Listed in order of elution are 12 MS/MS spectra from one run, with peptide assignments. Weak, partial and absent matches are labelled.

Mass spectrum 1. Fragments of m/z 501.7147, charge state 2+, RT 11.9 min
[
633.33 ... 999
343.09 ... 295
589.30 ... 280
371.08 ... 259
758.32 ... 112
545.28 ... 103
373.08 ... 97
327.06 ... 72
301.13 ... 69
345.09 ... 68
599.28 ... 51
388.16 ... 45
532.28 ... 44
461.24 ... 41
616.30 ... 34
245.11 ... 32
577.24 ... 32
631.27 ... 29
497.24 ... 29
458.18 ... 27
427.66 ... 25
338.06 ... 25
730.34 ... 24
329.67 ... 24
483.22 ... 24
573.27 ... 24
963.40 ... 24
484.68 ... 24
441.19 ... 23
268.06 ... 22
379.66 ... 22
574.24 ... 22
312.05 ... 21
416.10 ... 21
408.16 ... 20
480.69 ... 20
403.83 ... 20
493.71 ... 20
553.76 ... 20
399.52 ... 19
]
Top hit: YHSANGQPE - unlikely, 30%
Annotated peaks:
y2: 245.11
b2: 301.13
b7²⁺: 379.66
b3: 388.16
b4-H2O: 441.19
b7: 758.32

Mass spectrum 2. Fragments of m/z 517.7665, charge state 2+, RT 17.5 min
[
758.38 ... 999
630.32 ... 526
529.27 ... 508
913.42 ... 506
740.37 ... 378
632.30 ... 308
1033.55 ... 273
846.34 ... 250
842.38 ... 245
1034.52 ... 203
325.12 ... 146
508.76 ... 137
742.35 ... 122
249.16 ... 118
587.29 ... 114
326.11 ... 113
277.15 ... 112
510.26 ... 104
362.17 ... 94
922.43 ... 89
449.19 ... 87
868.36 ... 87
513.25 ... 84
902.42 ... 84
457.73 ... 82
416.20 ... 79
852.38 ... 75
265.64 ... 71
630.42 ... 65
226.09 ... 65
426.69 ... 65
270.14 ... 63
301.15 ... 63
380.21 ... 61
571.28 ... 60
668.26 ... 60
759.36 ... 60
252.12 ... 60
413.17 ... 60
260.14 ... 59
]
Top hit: YIQTPQER - likely, 65%
Annotated peaks:
a2: 249.16
b2: 277.15
parent-H2O²⁺: 508.76
y4: 529.27
y5: 630.32
y6-H2O: 740.37
y6: 758.38
parent: 1034.52

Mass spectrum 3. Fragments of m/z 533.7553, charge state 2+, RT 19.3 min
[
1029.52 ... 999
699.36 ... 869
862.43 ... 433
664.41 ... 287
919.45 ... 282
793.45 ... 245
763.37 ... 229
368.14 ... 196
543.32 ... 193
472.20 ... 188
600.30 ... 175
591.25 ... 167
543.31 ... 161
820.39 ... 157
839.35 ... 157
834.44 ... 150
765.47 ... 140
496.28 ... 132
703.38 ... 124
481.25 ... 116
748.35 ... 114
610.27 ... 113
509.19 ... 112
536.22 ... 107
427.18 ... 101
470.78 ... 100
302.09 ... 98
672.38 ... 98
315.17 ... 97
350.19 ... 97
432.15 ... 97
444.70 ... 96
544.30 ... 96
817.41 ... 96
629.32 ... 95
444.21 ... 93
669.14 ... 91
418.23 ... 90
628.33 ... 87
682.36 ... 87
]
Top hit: VKVGEDAYGE - confident, 98%
Calculated monoisotopic mass: 1065.4979 Da | Backbone bonds with an ion: 5 of 9 | From protein: Arginine N-succinyltransferase, beta chain (CCNA_01678, A0A0H3CA03) | Position in protein: 277-286 | Species: Caulobacter vibrioides
Annotated peaks:
b7²⁺: 350.19
y3: 368.14
b5-NH3: 496.28
b6: 628.33
b7: 699.36
a8: 834.44
y8: 839.35
b8: 862.43
b9: 919.45

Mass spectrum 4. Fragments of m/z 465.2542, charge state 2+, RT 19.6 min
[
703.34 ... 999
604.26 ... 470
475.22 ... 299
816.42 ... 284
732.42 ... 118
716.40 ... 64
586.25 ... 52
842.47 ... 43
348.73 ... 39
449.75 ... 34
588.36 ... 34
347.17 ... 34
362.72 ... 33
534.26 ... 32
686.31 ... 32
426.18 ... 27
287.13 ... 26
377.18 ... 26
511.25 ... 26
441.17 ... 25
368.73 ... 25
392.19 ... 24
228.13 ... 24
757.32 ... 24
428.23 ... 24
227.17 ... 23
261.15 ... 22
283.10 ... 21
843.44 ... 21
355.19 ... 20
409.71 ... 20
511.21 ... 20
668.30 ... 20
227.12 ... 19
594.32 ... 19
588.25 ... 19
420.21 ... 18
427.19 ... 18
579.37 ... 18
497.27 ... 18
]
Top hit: ILVQ[+0.9840]GNER - confident, 99%
Calculated monoisotopic mass: 928.4978 Da | Backbone bonds with an ion: 4 of 7 | From protein: Outer membrane protein assembly factor BamA (bamA, A0A0H3C9L0) | Position in protein: 47-54 | Species: Caulobacter vibrioides
Annotated peaks:
b2: 227.17
y4: 475.22
y5-H2O: 586.25
y5: 604.26
y6-NH3: 686.31
y6: 703.34
y7: 816.42

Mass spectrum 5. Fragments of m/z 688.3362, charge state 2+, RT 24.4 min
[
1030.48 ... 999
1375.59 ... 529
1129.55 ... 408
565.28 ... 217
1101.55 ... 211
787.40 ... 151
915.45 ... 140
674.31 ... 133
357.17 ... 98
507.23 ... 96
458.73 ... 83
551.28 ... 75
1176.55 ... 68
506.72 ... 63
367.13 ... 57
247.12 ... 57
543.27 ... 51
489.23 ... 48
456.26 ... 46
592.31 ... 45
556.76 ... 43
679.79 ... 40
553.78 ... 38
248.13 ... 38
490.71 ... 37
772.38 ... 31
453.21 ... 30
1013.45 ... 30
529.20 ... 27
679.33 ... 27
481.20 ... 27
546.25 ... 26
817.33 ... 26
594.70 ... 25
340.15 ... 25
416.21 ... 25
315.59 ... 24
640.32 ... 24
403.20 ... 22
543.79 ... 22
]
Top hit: KGDTSGQLQDVVE - confident, 99%
Calculated monoisotopic mass: 1374.6627 Da | Backbone bonds with an ion: 7 of 12 | From protein: Phosphoribosyl-AMP cyclohydrolase (hisI, B8GZS0) | Position in protein: 76-88 | Species: Caulobacter vibrioides
Annotated peaks:
b5: 489.23
b10-NH3²⁺: 507.23
b6: 546.25
b11-NH3²⁺: 556.76
b11²⁺: 565.28
b7: 674.31
parent-H2O²⁺: 679.33
b8: 787.40
b9: 915.45
b10-NH3: 1013.45
b10: 1030.48
a11: 1101.55
b11: 1129.55

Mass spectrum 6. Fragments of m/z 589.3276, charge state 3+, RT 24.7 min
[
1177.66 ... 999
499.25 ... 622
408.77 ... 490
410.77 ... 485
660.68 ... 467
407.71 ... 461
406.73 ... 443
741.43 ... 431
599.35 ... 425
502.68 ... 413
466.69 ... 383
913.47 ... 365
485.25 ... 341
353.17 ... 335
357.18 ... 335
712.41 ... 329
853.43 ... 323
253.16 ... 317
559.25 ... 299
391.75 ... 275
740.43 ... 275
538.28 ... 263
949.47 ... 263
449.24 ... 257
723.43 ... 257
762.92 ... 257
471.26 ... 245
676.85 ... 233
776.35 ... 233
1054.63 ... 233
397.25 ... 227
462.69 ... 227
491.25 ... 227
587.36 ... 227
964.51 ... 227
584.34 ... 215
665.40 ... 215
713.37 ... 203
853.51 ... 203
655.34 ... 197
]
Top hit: IKPTTAGAIVTIDSNHK - likely, 70%
Annotated peaks:
y6²⁺: 357.18
y7²⁺: 407.71
y4: 485.25
y13-NH3²⁺: 655.34
y6: 713.37
b8: 740.43
y15²⁺: 762.92
b9: 853.51
y8: 913.47

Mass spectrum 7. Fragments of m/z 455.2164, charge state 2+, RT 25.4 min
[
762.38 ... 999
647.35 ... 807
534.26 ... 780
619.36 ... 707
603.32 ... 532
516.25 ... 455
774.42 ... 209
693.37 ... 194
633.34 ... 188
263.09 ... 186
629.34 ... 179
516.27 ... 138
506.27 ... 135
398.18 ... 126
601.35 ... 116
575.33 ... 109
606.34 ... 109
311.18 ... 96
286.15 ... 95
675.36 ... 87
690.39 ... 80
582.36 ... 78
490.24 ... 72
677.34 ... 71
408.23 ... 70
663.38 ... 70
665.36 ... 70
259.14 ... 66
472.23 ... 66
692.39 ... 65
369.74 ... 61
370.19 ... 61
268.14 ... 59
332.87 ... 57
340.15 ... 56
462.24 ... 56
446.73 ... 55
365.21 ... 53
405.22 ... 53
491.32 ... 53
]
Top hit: ERFTLDE - probable, 90%
Calculated monoisotopic mass: 908.4240 Da | Backbone bonds with an ion: 4 of 6 | From protein: Valine--tRNA ligase (valS, Q9A8N3) | Position in protein: 142-148 | Species: Caulobacter vibrioides
Annotated peaks:
y2: 263.09
b2: 286.15
a3: 405.22
a4: 506.27
b4-H2O: 516.25
b4: 534.26
a5: 619.36
b5-H2O: 629.34
b5: 647.35
b6: 762.38

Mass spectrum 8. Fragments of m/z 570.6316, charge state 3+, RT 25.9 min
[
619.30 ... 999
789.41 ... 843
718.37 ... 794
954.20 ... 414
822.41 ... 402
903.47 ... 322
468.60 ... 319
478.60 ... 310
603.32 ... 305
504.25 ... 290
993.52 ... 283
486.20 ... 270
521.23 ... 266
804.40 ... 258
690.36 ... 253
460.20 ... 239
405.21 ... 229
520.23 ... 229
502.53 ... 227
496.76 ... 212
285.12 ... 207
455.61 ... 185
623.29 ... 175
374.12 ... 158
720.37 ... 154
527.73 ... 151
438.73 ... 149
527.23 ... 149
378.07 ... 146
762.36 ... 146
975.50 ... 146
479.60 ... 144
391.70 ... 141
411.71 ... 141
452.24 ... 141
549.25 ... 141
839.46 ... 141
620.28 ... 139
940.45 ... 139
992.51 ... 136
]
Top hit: EAALHVSNVAVVDSNGK - probable, 90%
Calculated monoisotopic mass: 1708.8744 Da | Backbone bonds with an ion: 6 of 16 | From protein: Large ribosomal subunit protein uL24 (rplX, B8H4E5) | Position in protein: 62-78 | Species: Caulobacter vibrioides
Annotated peaks:
y4: 405.21
b8²⁺: 411.71
b9-H2O²⁺: 452.24
b10²⁺: 496.76
b5-H2O: 504.25
y5: 520.23
b6-H2O: 603.32
y6: 619.30
b7-H2O: 690.36
y7: 718.37
y8: 789.41
b8-H2O: 804.40
b8: 822.41
b9-H2O: 903.47
b10-NH3: 975.50
b10: 992.51

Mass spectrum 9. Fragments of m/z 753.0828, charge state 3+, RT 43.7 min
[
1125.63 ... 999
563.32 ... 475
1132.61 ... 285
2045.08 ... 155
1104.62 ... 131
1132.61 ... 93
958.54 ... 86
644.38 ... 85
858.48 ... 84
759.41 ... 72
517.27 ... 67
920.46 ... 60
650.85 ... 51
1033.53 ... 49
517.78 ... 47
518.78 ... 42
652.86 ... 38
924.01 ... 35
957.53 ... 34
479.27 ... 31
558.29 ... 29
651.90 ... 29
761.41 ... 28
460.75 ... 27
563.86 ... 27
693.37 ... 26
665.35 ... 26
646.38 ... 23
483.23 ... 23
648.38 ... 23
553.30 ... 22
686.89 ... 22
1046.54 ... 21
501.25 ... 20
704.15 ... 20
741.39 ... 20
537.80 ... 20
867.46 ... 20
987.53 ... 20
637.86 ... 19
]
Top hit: IVAQALDHAGGVPAVVDPVMVAK - probable, 90%
Calculated monoisotopic mass: 2256.2300 Da | Backbone bonds with an ion: 8 of 22 | From protein: hydroxymethylpyrimidine kinase (CCNA_03331, A0A0H3CC24) | Position in protein: 92-114 | Species: Caulobacter vibrioides
Annotated peaks:
y9²⁺: 479.27
b11²⁺: 517.27
b12-NH3²⁺: 558.29
y11²⁺: 563.32
y6: 644.38
b14²⁺: 650.85
y7-H2O: 741.39
y7: 759.41
y8: 858.48
y9: 957.53
y20²⁺: 987.53
b11: 1033.53
a12: 1104.62
y11: 1125.63
b12: 1132.61
y21: 2045.08

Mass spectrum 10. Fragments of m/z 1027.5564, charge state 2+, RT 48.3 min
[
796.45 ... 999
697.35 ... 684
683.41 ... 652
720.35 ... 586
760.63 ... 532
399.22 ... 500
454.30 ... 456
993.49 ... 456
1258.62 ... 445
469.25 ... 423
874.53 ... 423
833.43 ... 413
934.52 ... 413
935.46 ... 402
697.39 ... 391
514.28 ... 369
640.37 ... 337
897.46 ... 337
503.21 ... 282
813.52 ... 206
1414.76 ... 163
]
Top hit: AVIVADAGVPGAVTIATNMAGR - probable, 90%
Calculated monoisotopic mass: 2053.0990 Da | Backbone bonds with an ion: 6 of 21 | From protein: Protein translocase subunit SecA (secA, B8H392) | Position in protein: 488-509 | Species: Caulobacter vibrioides
Annotated peaks:
b5: 454.30
b7: 640.37
b8: 697.39
y7: 720.35
b9: 796.45
y8: 833.43
y15: 1414.76

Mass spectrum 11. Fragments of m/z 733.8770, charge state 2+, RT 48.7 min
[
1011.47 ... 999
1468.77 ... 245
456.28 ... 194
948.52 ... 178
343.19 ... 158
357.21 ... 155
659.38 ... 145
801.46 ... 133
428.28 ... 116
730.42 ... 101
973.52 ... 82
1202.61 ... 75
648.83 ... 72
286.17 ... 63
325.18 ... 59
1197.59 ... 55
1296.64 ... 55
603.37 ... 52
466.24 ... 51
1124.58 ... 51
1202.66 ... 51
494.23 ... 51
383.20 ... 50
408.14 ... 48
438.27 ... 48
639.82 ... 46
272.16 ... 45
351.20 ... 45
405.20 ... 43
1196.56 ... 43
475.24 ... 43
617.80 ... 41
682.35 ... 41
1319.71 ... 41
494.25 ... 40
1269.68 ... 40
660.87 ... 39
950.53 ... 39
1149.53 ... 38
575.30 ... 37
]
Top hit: VGDALDPNTQIGPAV - possible, 60%
Annotated peaks:
y3: 286.17
y4: 343.19
y5: 456.28
b10: 1011.47
b11: 1124.58

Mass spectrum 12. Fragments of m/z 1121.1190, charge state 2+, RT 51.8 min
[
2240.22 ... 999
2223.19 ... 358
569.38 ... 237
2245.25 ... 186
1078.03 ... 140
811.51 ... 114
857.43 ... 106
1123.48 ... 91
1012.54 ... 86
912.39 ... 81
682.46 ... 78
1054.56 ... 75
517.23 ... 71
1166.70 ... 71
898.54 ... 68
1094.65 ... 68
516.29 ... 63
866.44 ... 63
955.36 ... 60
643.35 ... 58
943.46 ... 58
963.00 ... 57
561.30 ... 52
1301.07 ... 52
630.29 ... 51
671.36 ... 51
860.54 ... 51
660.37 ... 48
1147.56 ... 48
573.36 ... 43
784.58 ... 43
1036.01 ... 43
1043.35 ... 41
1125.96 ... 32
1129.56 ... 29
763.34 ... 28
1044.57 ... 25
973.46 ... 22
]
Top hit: IVANYVANNSTPVSELPALIR - probable, 90%
Calculated monoisotopic mass: 2240.2165 Da | Backbone bonds with an ion: 7 of 20 | From protein: ROS/MUCR transcriptional regulator MucR1 (mucR1, A0A0H3C569) | Position in protein: 14-34 | Species: Caulobacter vibrioides
Annotated peaks:
b5: 561.30
y5: 569.38
b6-NH3: 643.35
b6: 660.37
y6: 682.46
y7: 811.51
y8: 898.54
y10: 1094.65
b11-H2O: 1129.56
b11: 1147.56

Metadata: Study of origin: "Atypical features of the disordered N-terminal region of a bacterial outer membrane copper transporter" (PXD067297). Sample: Caulobacter vibrioides NA1000. Proteins were cut into peptides with trypsin. The measurements were made on timsTOF Pro.